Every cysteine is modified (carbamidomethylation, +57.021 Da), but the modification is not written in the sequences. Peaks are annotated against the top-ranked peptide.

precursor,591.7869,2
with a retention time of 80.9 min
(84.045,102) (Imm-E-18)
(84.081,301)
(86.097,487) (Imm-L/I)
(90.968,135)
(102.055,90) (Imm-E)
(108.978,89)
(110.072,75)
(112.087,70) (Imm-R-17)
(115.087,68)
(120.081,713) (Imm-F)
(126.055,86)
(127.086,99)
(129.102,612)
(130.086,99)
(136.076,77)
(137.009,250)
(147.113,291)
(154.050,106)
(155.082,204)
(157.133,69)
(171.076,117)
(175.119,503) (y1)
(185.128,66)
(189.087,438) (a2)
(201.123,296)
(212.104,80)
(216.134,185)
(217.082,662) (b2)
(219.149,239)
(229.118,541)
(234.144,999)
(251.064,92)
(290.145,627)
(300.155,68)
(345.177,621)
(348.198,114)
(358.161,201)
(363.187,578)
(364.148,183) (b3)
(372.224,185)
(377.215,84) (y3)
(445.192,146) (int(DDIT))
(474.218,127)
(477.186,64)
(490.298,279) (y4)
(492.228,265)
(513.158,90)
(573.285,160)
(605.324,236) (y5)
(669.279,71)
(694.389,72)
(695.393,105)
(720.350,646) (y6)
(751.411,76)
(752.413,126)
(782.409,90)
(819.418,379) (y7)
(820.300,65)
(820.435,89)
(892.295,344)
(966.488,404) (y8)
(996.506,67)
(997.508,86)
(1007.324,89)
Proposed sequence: SEFVDDITTR (99%)
Formula: C50H79N13O20
Theoretical neutral mass: 1181.5564 Da
Share of listed intensity explained: 36%
Bonds covered: 7 of 9
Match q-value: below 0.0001
Observed mass: 1181.559 Da

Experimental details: The study's record names Macaca mulatta and Rattus norvegicus. The study develops an antibody-free, single-shot LC-MS/MS method to profile phosphorylation across the whole heat-stable tau protein, first in young versus aged rat frontal cortex and then in rhesus macaque prefrontal cortex. Macaques of different ages, young (<18 years) and aged (>18 years), including an aged animal with known low tau phosphorylation, were analysed. Each sample was run as total lysate and after TiO2 phosphopeptide enrichment, using either DTT or TCEP reduction. Experimental condition: material: dorsolateral prefrontal cortex; time: 15.5 years of age; age group: young; extract: heat-stable fraction, total lysate (unenriched). Proteins were cut into peptides with trypsin. Spectrometer: Q Exactive.